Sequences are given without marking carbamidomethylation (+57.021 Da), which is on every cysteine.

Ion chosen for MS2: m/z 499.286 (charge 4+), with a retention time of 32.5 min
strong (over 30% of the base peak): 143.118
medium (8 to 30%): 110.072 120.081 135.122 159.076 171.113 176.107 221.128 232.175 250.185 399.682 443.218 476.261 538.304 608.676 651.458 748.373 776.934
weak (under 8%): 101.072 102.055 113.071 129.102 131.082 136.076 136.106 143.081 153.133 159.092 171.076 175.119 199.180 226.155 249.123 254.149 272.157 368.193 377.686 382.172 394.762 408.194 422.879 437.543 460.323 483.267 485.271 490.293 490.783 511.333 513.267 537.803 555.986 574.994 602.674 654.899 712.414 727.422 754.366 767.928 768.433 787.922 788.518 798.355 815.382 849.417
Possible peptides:
1. GITGIEDK[Label:13C(6)]EAWHGK[Label:13C(6)]PLPK[Label:13C(6)], probability 99%
PTMs: a heavy SILAC label on K8, a heavy SILAC label on K14 and a heavy SILAC label on K18
Chemical formula: C72[13C]18H142N24O26
Share of listed intensity explained: 55%
Backbone bonds with an ion: 11 of 17
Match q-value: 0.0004
Source protein: Transketolase (Tkt, P40142)
Organism: Mus musculus
Order not fixed by the main ion series: G1-I2, K8-W11, G13-K14, P15-L16
Annotation:
mz,ion
102.06,imm. E
110.07,imm. H
131.08,internal TG-CO
135.12,y1-H2O
136.11,y1-NH3
143.12,a2
153.13,y1
159.08,internal TG
159.09,imm. W
171.11,b2
232.18,y2-H2O
250.19,y2
254.15,b3-H2O
272.16,b3
394.76,y7 2+
460.32,y4
555.99,y14 3+
574.99,y15 3+
608.68,y16 3+
651.46,y6
654.90,y11 2+
712.41,y12 2+
767.93,y13-H2O 2+
768.43,y13-H2O 2+ isotope
776.93,y13 2+
788.52,y7

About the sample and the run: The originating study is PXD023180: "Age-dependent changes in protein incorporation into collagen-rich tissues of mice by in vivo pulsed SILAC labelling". The sample comes from Mus musculus. Conditions of this sample: treatment: pulsed SILAC heavy lysine diet. enzyme=trypsin. Frag. method: HCD.